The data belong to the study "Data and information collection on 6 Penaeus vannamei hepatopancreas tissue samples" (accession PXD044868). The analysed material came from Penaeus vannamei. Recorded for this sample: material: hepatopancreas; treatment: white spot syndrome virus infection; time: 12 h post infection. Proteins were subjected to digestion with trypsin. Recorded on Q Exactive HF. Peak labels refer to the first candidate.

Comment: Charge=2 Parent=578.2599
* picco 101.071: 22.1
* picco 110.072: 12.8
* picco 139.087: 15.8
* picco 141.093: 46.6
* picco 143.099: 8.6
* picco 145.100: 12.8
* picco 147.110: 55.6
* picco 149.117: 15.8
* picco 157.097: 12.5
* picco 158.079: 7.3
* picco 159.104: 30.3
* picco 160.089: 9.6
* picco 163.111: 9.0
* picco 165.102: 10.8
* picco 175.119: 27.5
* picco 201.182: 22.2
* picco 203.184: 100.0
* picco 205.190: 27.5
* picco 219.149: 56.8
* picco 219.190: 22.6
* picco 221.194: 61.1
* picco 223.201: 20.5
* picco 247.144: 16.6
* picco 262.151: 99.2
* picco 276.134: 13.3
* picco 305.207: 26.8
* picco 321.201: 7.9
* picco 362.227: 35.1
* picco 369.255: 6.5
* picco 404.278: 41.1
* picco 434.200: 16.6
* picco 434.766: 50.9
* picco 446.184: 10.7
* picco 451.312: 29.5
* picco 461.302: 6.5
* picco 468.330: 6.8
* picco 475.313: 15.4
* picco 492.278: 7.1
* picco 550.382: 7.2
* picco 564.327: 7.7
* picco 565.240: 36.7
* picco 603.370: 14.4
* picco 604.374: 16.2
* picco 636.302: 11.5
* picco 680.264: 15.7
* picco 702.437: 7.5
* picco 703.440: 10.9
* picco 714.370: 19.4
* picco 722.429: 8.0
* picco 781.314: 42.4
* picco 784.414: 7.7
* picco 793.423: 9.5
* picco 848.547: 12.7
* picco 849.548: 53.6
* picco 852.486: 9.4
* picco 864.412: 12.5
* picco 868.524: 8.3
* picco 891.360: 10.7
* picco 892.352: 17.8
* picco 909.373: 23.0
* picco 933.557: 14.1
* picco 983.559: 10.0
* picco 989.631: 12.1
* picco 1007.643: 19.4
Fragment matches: [(175.119, "y1"), (262.151, "y2"), (434.200, "y4"), (565.240, "y5"), (680.264, "y6"), (781.314, "y7"), (909.373, "y8"), (247.144, "b2"), (891.360, "y8-H2O"), (892.352, "y8-NH3"), (446.184, "y8-H2O²⁺"), (219.149, "a2"), (101.071, "Imm-Q")]
Match: VFQTDMGDSR, confident
Mods: none; Formula: C47H74N14O18S; Mass error: +2.3 ppm; Protein match: Putative chondroadherin-like protein (C7M84_004348, A0A423TKQ5); Precursor neutral mass: 1154.505 Da